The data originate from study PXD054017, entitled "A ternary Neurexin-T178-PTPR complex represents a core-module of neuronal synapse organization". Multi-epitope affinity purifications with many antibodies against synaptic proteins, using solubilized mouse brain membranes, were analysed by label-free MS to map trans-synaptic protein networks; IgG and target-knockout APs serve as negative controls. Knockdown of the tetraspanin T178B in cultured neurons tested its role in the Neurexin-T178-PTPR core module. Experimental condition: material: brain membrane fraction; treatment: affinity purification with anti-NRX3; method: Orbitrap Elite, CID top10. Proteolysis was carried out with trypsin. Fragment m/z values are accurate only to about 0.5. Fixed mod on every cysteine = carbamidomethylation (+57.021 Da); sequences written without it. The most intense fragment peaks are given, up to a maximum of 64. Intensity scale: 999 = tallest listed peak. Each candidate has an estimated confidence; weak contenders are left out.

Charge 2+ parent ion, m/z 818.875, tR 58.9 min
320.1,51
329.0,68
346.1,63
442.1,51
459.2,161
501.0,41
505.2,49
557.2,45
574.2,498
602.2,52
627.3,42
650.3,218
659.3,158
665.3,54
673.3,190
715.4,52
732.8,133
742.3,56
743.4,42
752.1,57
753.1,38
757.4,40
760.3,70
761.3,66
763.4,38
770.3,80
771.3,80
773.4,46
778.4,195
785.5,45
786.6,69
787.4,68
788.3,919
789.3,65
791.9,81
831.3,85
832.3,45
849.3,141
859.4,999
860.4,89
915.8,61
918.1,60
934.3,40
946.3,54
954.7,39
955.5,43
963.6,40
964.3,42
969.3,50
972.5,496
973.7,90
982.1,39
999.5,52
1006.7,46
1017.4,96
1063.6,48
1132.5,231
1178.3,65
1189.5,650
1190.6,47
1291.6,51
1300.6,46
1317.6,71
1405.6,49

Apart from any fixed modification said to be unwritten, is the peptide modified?
Yes. Reportable: formylation on S9.

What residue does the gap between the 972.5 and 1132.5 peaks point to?
That is a gap of 160.0, so it matches cysteine (C) with carbamidomethylation (residue mass 160.0).

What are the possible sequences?
DGFQGCLAS[Formyl]VDLNGR (0.90)

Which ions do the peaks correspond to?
{"859.4": "y8", "788.3": "y7", "1189.5": "y11", "574.2": "y5", "972.5": "y9", "1132.5": "y10", "650.3": "y12-H2O^2", "778.4": "b7", "673.3": "y6", "459.2": "y4", "659.3": "y12^2", "849.3": "b8", "732.8": "y13^2", "860.4": "y8 iso1", "831.3": "b8-H2O", "770.3": "y7-H2O", "771.3": "y7-NH3", "1317.6": "y12", "760.3": "b7-H2O", "329.0": "y3-NH3", "1178.3": "b11", "789.3": "y7 iso1", "346.1": "y3", "665.3": "b6", "946.3": "b9-H2O", "442.1": "y4-NH3", "320.1": "b3", "1291.6": "b12", "505.2": "b5", "1405.6": "b13", "1190.6": "y11 iso1", "1300.6": "y12-NH3", "557.2": "y5-NH3", "955.5": "y9-NH3", "964.3": "b9"}